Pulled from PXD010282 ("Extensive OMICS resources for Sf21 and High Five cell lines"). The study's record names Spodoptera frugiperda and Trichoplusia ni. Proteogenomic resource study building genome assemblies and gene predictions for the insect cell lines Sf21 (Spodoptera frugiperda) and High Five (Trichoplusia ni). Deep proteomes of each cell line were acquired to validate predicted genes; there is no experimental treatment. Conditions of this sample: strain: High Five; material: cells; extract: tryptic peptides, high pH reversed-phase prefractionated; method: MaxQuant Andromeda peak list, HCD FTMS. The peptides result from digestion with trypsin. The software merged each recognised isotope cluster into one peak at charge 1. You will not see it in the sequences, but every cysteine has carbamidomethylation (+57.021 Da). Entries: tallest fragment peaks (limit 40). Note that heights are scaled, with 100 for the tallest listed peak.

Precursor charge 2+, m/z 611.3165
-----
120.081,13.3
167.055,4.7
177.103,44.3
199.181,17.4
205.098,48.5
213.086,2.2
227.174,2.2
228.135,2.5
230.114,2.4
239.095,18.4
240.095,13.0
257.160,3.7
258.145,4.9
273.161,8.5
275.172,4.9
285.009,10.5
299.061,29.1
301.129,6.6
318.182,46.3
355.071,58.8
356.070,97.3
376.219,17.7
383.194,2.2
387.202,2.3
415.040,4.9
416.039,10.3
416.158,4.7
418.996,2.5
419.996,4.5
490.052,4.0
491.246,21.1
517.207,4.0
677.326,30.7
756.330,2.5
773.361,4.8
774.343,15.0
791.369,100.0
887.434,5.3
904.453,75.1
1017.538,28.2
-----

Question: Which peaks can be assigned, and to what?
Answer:
275.172: y2+ +QK
376.219: y3+ +T
491.246: y4+ +D
677.326: y5+ +W
791.369: y6+ +N
904.453: y7+ +I
1017.538: y8+ +L
205.098: b2+ +GF
318.182: b3+ +L
257.160: y2-H2O+
258.145: y2-NH3+
773.361: y6-H2O+
774.343: y6-NH3+
887.434: y7-NH3+
177.103: a2+
199.181: int. LI-CO
227.174: int. LI
228.135: int. IN
230.114: int. TQ
301.129: int. NW
416.158: int. NWD
517.207: int. NWDT
120.081: imm(F)

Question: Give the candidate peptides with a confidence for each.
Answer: GFLINWDTQK
How sure: 99%
Alternative assignments: none close